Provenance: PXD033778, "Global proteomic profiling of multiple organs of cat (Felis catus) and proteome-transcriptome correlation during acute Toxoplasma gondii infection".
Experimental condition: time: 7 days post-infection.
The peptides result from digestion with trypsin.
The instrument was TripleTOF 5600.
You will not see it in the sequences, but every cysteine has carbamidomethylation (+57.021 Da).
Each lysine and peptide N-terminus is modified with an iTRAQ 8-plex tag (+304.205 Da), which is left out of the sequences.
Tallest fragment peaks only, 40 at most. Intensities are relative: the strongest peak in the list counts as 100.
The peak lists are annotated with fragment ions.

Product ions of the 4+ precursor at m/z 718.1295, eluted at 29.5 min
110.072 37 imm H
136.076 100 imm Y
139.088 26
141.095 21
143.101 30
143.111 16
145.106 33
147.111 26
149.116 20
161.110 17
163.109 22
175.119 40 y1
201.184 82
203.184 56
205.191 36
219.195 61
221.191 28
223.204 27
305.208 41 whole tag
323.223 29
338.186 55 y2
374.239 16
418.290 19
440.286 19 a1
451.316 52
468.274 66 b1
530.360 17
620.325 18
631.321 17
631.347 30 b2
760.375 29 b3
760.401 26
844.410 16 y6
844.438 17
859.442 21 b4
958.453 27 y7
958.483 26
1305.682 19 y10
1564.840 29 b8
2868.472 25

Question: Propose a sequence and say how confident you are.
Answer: YYEVSADKPHLNYLTEYR
How sure: 99%
Alternatives: none close

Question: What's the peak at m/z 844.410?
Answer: That peak, m/z 844.410, is y6: the last 6 residues (YLTEYR), charge 1+.